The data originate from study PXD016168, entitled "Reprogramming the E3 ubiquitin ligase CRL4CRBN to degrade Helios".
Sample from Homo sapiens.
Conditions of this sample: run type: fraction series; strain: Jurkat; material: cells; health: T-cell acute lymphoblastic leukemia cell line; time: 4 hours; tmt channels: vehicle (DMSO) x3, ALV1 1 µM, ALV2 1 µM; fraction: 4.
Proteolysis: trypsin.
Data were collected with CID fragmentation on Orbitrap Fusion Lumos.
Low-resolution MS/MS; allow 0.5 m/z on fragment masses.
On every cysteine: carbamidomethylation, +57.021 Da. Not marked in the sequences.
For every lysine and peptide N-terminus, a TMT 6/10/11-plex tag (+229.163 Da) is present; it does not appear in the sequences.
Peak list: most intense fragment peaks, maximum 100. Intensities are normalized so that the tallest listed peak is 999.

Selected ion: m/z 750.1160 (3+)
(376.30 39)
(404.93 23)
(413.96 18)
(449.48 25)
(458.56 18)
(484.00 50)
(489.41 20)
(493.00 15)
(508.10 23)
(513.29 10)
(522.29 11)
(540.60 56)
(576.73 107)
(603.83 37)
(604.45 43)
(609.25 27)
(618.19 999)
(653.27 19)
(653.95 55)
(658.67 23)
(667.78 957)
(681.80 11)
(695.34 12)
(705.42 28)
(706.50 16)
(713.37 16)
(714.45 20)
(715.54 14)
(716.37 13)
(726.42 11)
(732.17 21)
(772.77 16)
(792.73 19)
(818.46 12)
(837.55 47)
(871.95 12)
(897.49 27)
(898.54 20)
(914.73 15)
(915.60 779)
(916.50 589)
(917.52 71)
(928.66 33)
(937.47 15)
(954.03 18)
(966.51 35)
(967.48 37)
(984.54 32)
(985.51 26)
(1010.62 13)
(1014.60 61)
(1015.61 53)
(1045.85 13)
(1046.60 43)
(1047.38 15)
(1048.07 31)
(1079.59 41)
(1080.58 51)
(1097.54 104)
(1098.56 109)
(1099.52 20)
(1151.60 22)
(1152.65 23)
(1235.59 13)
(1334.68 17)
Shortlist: {"GPELSLASIHVPLESIK": "very strong"}
Elemental formula: C97[13C]8H176N22[15N]2O29; Calculated mass: 2247.3244 Da; Bonds covered: 8 of 16; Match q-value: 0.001; From protein: ADP-ribosylation factor-binding protein GGA3 (GGA3, Q9NZ52); Location: 576-592; Species: Homo sapiens; Observed mass: 2247.326 Da; Stretches of unproven order: G1-A7, P12-L13, E14-S15
Peak labels:
376.30  y1 +K
489.41  y2 +I
705.42  y4 +ES
915.60  y6 +PL
1014.60  y7 +V
1151.60  y8 +H
576.73  y8^2
897.49  b7
984.54  b8 +S
1097.54  b9 +I
618.19  b10^2 +H
667.78  b11^2 +V
966.51  b8-18
1079.59  b9-18
706.50  y4+i
898.54  b7+i